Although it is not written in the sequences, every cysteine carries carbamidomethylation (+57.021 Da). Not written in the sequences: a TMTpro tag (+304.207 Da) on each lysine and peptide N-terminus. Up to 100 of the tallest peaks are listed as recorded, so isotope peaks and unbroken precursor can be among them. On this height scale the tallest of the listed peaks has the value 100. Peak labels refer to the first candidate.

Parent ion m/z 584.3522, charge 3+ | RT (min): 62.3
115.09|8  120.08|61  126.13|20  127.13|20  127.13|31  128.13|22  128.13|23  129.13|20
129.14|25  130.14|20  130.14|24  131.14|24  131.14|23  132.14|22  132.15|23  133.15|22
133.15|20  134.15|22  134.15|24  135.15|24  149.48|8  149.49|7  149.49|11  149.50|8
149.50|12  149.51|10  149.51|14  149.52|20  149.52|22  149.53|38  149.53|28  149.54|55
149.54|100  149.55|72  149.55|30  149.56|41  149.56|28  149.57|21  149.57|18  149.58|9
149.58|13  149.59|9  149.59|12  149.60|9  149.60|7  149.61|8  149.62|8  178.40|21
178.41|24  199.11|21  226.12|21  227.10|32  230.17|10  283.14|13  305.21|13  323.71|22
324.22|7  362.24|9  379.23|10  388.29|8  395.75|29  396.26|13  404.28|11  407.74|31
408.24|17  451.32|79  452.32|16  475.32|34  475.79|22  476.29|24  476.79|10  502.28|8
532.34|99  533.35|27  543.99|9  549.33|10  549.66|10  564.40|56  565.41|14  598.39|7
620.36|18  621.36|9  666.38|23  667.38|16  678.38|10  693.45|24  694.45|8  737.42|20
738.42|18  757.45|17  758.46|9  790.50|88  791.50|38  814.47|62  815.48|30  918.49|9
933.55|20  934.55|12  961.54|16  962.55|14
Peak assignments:
- y1 +K, 451.32
- y2 +L, 564.40
- y3 +E, 693.45
- y4 +P, 790.50
- y4(2+), 395.75
- b1 +G, 362.24
- b2 +L, 475.32
- b3 +G, 532.34
- b5 +PQ, 757.45
- b6 +G, 814.47
- b7 +F, 961.54
- a7, 933.55
- int GPQ, 283.14
- Imm-F, 120.08
- tag ion, 305.21
- tag reporter, 126.13
- tag reporter, 127.13
- tag reporter, 127.13
- tag reporter, 128.13
- tag reporter, 128.13
- tag reporter, 129.13
- tag reporter, 129.14
- tag reporter, 130.14
- tag reporter, 130.14
- tag reporter, 131.14
- tag reporter, 131.14
- tag reporter, 132.14
- tag reporter, 132.15
- tag reporter, 133.15
- tag reporter, 133.15
- tag reporter, 134.15
- tag reporter, 134.15
- tag reporter, 135.15
- y4(2+) M+1, 396.26
- y1 M+1, 452.32
- b3 M+1, 533.35
- y2 M+1, 565.41
- y3 M+1, 694.45
- b5 M+1, 758.46
- y4 M+1, 791.50
- b6 M+1, 815.48
- a7 M+1, 934.55
- b7 M+1, 962.55
First choice: GLGPQGFPELK
Estimated confidence: 0.99
Modifications: only the fixed ones
Calculated monoisotopic mass: 1750.0275 Da
Matched intensity: 53%
Bonds covered: 9 of 10
Protein's organism: Homo sapiens
Neutral mass: 1750.035 Da
Stretches of unproven order: P4-Q5

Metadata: This one is from Homo sapiens. Proteins were digested with trypsin. Fragmentation: HCD; instrument: Orbitrap Fusion Lumos.